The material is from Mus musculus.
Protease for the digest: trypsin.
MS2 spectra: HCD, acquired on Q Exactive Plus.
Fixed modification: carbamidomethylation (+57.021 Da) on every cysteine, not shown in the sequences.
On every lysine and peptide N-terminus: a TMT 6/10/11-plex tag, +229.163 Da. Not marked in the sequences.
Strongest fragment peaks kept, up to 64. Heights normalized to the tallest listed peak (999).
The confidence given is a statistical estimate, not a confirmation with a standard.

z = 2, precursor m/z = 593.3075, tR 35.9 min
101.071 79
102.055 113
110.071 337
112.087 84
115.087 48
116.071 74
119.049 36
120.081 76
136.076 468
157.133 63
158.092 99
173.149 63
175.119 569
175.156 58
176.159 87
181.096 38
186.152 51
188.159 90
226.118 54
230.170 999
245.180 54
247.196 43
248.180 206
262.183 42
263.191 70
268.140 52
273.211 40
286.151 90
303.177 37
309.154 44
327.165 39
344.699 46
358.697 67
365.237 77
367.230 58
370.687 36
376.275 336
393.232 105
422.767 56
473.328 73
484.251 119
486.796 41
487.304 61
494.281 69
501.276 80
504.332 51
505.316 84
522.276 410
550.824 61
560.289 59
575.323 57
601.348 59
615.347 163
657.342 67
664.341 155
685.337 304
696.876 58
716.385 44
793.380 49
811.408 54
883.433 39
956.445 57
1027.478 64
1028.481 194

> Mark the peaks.
175.12 is y1+, 303.18 is y2+, 501.28 is y4+, 664.34 is y5+, 793.38 is y6+, 393.23 is b1+, 522.28 is b2+, 685.34 is b3+, 883.43 is b5+, 158.09 is y1-NH3+, 286.15 is y2-NH3+, 484.25 is y4-NH3+, 365.24 is a1+, 494.28 is a2+, 657.34 is a3+, 309.15 is int(PTQ-H2O), 327.17 is int(PTQ), 101.07 is immonium Q, 102.06 is immonium E, 112.09 is immonium R-NH3, 136.08 is immonium Y, 230.17 is intact tag

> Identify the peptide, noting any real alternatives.
YEYPTQR
Confidence: good, 95%
Next best: none

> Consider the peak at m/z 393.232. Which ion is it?
The peak at m/z 393.232 is the ion b1+, which here means the first residue (Y), charge 1+.

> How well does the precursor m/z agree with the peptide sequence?
The theoretical value, m/z 593.3087, yields a relative error of -2.0 ppm.

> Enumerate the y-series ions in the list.
y1, y2, y4, y5 and y6.

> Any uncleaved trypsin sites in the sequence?
The peptide contains none.